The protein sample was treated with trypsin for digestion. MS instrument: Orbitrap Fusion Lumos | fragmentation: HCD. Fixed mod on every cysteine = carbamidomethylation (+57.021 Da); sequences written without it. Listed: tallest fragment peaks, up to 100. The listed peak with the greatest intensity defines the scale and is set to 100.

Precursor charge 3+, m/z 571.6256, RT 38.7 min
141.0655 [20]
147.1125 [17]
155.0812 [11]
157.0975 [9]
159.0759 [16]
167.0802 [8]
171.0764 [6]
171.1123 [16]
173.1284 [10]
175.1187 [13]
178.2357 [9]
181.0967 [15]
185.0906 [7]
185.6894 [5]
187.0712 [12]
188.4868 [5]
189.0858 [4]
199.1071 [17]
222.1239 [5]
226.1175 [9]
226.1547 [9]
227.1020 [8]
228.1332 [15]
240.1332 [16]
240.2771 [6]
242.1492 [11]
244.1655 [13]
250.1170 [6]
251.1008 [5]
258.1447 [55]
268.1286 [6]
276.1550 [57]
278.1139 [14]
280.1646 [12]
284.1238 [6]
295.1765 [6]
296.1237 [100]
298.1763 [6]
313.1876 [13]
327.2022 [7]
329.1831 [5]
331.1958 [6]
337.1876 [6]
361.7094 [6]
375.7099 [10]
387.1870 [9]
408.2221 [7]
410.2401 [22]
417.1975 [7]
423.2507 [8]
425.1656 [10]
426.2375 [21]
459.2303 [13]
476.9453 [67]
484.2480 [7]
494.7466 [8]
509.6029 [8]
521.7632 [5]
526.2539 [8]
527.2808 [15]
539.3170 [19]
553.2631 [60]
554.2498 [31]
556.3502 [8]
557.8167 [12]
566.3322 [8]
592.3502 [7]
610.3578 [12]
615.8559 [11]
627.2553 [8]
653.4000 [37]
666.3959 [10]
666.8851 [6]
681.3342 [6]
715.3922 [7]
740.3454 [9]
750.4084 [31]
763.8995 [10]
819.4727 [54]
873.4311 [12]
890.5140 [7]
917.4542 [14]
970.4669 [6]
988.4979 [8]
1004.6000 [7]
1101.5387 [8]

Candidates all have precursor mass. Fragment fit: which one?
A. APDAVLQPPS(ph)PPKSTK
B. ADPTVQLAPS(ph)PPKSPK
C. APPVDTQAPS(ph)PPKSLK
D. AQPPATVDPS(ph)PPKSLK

The answer is B. Matching b and y ions: 2 for A, 14 for B, 1 for C and 1 for D.

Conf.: 99%
Interpreted peaks: y8-H3PO4 (819.4727); y6 (653.4000); y8-H3PO4++ (410.2401); int(PTVQ) (426.2375); y5-NH3 (539.3170); y1 (147.1125); a2 (159.0759); y8 (917.4542); y2 (244.1655); y8++ (459.2303); y3-H2O (313.1876); int(PTVQLA) (610.3578); int(PTV-H2O) (280.1646); b2 (187.0712); y12-H3PO4++ (615.8559); y13-H3PO4++ (666.3959); y14++ (763.8995); y2-H2O (226.1547); y3-H2O++ (157.0975); y5 (556.3502); y9++ (494.7466); y14+++ (509.6029); y9 (988.4979); y11-H3PO4++ (566.3322); y9-H3PO4 (890.5140); y6++ (327.2022); b5 (484.2480); y3 (331.1958); b3 (284.1238); y7-H3PO4++ (361.7094); int(PTV) (298.1763); y9-H2O (970.4669); int(TVQ) (329.1831)